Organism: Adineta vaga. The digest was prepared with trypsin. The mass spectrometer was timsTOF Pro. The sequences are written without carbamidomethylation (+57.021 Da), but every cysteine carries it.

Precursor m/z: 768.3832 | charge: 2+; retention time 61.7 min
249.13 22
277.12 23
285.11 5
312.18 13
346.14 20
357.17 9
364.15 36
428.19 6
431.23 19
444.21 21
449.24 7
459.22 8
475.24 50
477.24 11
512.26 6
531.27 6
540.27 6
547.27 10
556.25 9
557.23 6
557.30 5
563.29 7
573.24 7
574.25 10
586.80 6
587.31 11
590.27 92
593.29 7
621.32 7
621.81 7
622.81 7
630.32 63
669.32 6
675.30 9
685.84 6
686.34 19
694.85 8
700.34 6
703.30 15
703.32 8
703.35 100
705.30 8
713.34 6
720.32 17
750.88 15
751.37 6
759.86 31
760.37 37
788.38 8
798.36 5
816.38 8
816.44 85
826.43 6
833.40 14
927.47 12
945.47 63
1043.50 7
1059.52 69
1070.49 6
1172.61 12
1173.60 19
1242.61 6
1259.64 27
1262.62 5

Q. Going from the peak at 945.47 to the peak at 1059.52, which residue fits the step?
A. The separation is 114.05, consistent with asparagine (N) at residue mass 114.04.

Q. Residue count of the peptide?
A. Number of residues: 12.

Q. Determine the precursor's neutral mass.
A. The value is 1534.752 Da, the product of (m/z − 1.00728) and 2.

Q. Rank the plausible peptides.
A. FESINELIDYHR
Probability correct: 99%

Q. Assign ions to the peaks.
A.
* 249.13 = a2
* 277.12 = b2
* 312.18 = y2
* 346.14 = b3-H2O
* 364.15 = b3
* 444.21 = internal ESIN
* 449.24 = a4
* 459.22 = b4-H2O
* 475.24 = y3
* 477.24 = b4
* 573.24 = y4-NH3
* 574.25 = b5-NH3
* 586.80 = y9^2+
* 590.27 = y4
* 621.32 = y10-H2O^2+
* 621.81 = y10-NH3^2+
* 630.32 = y10^2+
* 685.84 = y11-H2O^2+
* 694.85 = y11^2+
* 703.30 = b6-NH3
* 703.35 = y5
* 720.32 = b6
* 759.86 = prec-NH3^2+
* 760.37 = prec-NH3^2+ 13C
* 816.38 = b7-NH3
* 816.44 = y6
* 833.40 = b7
* 927.47 = y7-H2O
* 945.47 = y7
* 1043.50 = b9-H2O
* 1059.52 = y8
* 1172.61 = y9
* 1242.61 = y10-NH3
* 1259.64 = y10